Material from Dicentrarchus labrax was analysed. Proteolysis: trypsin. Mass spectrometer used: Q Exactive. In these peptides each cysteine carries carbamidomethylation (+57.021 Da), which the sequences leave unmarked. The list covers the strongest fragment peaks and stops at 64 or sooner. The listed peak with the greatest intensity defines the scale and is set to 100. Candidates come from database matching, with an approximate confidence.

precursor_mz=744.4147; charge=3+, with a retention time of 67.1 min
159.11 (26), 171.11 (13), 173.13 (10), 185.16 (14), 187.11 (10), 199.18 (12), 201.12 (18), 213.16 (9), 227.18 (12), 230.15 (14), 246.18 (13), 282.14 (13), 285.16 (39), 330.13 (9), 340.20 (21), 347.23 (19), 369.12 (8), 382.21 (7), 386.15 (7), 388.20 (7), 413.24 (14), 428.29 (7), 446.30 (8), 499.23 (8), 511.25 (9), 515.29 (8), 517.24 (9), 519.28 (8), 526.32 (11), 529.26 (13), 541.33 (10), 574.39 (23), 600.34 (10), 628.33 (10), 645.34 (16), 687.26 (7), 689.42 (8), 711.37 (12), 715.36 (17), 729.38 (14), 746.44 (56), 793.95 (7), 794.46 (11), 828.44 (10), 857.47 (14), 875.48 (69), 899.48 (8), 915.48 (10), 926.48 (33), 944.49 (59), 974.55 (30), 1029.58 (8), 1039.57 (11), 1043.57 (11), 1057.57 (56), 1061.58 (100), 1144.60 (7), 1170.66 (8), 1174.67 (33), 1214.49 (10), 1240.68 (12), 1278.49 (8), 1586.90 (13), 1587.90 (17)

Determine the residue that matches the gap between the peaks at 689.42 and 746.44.
The difference is 57.02, which corresponds to glycine (G), residue mass 57.02.

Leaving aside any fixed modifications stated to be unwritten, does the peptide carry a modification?
Modifications to report: none.

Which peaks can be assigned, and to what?
1061.58 = y10+, 875.48 = y8+, 944.49 = b9+, 1057.57 = b10+, 746.44 = y7+, 285.16 = b3+, 926.48 = b9-H2O+, 1174.67 = y11+, 974.55 = y9+, 159.11 = SV-CO internal, 574.39 = y5+, 347.23 = y3+, 201.12 = IS internal, 1587.90 = y15+ isotope, 645.34 = b6+, 413.24 = PTTI internal, 230.15 = TK internal, 857.47 = y8-H2O+, 171.11 = b2+, 1586.90 = y15+, 246.18 = y2+, 199.18 = II-CO internal, 227.18 = II internal, 526.32 = PTTII internal, 1043.57 = y10-H2O+, 794.46 = y15++ isotope, 1039.57 = b10-H2O+, 187.11 = SV internal, 173.13 = IS-CO internal, 517.24 = b5+, 499.23 = b5-H2O+, 1170.66 = b11+, 1029.58 = a10+, 689.42 = y6+, 446.30 = y4+, 428.29 = y4-H2O+, 793.95 = y15++

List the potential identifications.
IGNMTKPTTIISVEGDKVTVK
ID confidence: secure, 99%
Other contenders: none

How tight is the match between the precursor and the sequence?
The m/z should be 744.4154 in theory, so the error is -0.9 ppm.

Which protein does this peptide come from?
Cellular retinoic acid-binding protein 1 (A0A8C4EBW9), residues 91 to 111.

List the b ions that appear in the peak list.
b2, b3, b5, b6, b9, b10 and b11.

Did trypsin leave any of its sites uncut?
Yes; the enzyme missed 1, after K17.